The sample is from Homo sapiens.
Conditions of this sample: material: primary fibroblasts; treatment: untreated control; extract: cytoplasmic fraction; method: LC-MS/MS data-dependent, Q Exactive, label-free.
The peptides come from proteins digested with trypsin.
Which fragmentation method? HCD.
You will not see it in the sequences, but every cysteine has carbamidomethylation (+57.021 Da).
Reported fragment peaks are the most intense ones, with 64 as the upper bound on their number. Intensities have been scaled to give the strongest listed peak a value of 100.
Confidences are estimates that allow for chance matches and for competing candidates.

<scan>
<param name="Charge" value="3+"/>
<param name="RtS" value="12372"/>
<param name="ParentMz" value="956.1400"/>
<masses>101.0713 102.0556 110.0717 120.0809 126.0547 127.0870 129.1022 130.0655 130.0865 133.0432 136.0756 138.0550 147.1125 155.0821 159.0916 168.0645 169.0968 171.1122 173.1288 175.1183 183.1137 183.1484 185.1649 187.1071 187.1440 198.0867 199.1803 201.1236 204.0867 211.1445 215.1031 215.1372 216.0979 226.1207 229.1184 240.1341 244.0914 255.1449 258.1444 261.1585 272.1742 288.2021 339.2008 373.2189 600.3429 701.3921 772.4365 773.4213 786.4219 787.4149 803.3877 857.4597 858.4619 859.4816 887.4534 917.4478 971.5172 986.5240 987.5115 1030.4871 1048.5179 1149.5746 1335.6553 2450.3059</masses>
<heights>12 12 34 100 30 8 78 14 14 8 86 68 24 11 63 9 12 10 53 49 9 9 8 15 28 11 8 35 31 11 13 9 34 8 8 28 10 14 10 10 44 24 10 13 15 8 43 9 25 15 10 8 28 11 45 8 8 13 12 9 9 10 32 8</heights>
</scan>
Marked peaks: [(175.1183, "y1 +R"), (272.1742, "y2 +P"), (373.2189, "y3 +T"), (600.3429, "y5 +NL"), (701.3921, "y6 +T"), (772.4365, "y7 +A"), (887.4534, "y8 +D"), (986.5240, "y9 +V"), (1149.5746, "y10 +Y"), (1335.6553, "y12 +GE"), (255.1449, "y2-NH3"), (240.1341, "b2-NH3"), (120.0809, "b2-H2O^2"), (101.0713, "a1"), (171.1122, "internal IG"), (187.1071, "internal VD-CO"), (187.1440, "internal LT-CO"), (198.0867, "internal TN-H2O"), (215.1031, "internal VD"), (215.1372, "internal LT"), (216.0979, "internal TN"), (244.0914, "internal GGE"), (261.1585, "internal LF"), (102.0556, "E immonium"), (133.0432, "C(cam) immonium"), (136.0756, "Y immonium"), (159.0916, "W immonium")]
Interpretation: QKQLFIGGEACLWGEYVDATNLTPR
P(correct): 90%
Could also be: -
Modified residues: only the fixed ones; Chemical formula: C128H196N34O39S; Error: -4.8 ppm; Bonds covered: 10 of 24; Protein: Beta-hexosaminidase subunit beta (HEXB, P07686); Protein positions: 477-501; Taxon: Homo sapiens